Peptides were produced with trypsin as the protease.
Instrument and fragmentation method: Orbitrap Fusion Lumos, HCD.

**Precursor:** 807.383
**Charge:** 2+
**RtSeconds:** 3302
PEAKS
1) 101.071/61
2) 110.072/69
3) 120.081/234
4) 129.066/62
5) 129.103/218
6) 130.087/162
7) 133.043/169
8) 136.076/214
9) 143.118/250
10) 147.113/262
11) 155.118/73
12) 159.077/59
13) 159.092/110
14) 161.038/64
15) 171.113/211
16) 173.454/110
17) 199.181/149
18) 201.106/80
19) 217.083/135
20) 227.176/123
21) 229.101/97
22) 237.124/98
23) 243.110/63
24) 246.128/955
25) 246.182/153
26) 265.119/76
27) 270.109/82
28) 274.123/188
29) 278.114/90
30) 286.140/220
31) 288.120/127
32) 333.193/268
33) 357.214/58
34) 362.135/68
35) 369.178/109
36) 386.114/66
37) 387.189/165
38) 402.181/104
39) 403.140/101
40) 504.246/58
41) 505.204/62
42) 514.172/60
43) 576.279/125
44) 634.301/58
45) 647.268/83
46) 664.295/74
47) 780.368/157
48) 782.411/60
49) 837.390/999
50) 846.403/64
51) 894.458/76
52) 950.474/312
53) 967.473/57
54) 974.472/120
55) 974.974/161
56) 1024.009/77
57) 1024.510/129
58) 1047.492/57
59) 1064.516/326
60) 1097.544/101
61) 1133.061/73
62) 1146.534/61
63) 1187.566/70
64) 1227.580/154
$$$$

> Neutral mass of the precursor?
M = (m/z − 1.00728) × 2 = 1612.751 Da.

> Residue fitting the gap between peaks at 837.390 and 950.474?
The observed gap, 113.084, agrees with the residue mass of leucine or isoleucine (L/I), 113.084.

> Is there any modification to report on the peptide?
No modifications to list.

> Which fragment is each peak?
147.113 -> y(1) | 333.193 -> y(2) | 576.279 -> y(4) | 780.368 -> y(6) | 837.390 -> y(7) | 950.474 -> y(8) | 1064.516 -> y(9) | 1227.580 -> y(10) | 171.113 -> b(2) | 286.140 -> b(3) | 387.189 -> b(4) | 664.295 -> b(6) | 129.103 -> y(1)-H2O | 130.087 -> y(1)-NH3 | 1047.492 -> y(9)-NH3 | 369.178 -> b(4)-H2O | 647.268 -> b(6)-NH3 | 143.118 -> a(2) | 217.083 -> internal DT | 237.124 -> internal TY-CO | 265.119 -> internal TY | 270.109 -> internal ADT-H2O | 278.114 -> internal YN | 288.120 -> internal ADT | 120.081 -> immonium F | 136.076 -> immonium Y | 159.092 -> immonium W

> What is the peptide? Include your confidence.
#1 VADTYNIGGFNEWK (firm)

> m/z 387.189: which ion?
m/z 387.189 is due to b(4), that is, the first 4 residues (VADT), charge 1+.

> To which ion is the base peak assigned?
That peak, m/z 837.390, is y(7): the last 7 residues (GGFNEWK), charge 1+.

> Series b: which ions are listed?
b2, b3, b4 and b6.

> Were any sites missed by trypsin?
None.